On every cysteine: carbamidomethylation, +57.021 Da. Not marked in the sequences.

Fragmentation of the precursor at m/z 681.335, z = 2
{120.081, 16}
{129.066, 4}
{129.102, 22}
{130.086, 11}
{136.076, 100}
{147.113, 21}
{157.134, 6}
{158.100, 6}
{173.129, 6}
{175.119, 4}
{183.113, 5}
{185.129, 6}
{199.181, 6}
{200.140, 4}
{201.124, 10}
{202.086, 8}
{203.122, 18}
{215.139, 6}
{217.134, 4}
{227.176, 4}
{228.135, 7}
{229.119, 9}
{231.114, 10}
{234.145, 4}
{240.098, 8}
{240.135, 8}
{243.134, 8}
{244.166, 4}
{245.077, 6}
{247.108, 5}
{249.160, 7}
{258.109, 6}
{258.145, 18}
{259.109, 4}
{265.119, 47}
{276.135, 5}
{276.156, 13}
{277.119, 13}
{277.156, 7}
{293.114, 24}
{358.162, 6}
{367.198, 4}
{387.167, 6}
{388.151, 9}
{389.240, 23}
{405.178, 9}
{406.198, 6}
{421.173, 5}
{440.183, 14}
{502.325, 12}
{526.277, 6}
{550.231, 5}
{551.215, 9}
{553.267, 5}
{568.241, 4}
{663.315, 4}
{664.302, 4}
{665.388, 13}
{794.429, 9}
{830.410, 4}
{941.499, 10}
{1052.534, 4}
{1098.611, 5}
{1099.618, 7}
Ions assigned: 120.081 immonium F, 129.102 y1-H2O+, 130.086 y1-NH3+, 136.076 immonium Y, 147.113 y1+, 199.181 internal IL-CO, 215.139 internal LE-CO, 227.176 internal IL, 240.098 internal EQ-H2O, 243.134 internal LE, 249.160 internal YI-CO, 258.109 internal EQ, 258.145 y2-H2O+, 259.109 internal FE-H2O, 265.119 a2+, 276.135 internal QF, 276.156 y2+, 277.119 internal FE, 277.156 internal YI, 293.114 b2+, 387.167 internal EQF-H2O, 389.240 y3+, 405.178 internal EQF, 406.198 internal EYI, 421.173 b3+, 440.183 internal FEY, 502.325 y4+, 526.277 y8-H2O++, 550.231 b4-H2O+, 551.215 b4-NH3+, 553.267 internal FEYI, 568.241 b4+, 665.388 y5+, 794.429 y6+, 941.499 y7+, 1052.534 y8-NH3+
Hits:
1. YEQFEYILEK: secure, 99%
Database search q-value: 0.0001; Protein: DNA topoisomerase 1 (topA, D5RCN1); Order not shown by the fragments: Y1-E2

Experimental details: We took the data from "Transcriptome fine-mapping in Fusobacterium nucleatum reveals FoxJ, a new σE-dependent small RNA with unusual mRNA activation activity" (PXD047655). Species of origin: Fusobacterium nucleatum subsp. nucleatum ATCC 23726. Experimental condition: strain: ATCC 23726; material: cells; genome: NZ_CP028109.1. The digestion used trypsin. Mass spectrometer Orbitrap Fusion, fragmentation HCD.